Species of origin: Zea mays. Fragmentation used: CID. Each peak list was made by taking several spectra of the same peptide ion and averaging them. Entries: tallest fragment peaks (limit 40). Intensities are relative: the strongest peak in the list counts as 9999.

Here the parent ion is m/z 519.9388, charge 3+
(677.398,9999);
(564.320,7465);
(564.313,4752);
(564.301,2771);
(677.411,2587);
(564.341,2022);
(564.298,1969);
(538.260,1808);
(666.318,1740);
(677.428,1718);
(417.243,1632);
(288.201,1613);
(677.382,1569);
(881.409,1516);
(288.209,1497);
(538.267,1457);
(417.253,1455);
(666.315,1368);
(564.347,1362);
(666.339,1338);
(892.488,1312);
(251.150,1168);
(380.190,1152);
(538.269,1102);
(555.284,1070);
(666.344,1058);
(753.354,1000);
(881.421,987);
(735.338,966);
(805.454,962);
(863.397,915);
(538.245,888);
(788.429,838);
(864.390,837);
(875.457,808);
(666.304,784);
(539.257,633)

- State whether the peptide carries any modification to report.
  No, none to report.

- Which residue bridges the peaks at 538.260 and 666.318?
  The peaks are 128.058 apart, matching glutamine (Q) with residue mass 128.059.

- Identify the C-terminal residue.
  Arginine [R].

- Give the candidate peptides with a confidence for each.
  #1 LHESAQSQLFELR: confident

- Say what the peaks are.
  - b2, 251.15
- y2, 288.20
- b3, 380.19
- y3, 417.24
- b5, 538.26
- b5 iso1, 539.26
- y4, 564.31
- b6, 666.32
- y5, 677.40
- b7-H2O, 735.34
- b7, 753.35
- y6-NH3, 788.43
- y6, 805.45
- b8-H2O, 863.40
- b8-NH3, 864.39
- y7-NH3, 875.46
- b8, 881.41
- y7, 892.49

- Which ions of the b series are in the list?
  b2, b3, b5, b6, b7 and b8.

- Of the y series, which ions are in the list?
  y2, y3, y4, y5, y6 and y7.

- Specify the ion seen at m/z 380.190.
  For m/z 380.190, the assignment is b3: the first 3 residues (LHE), charge 1+.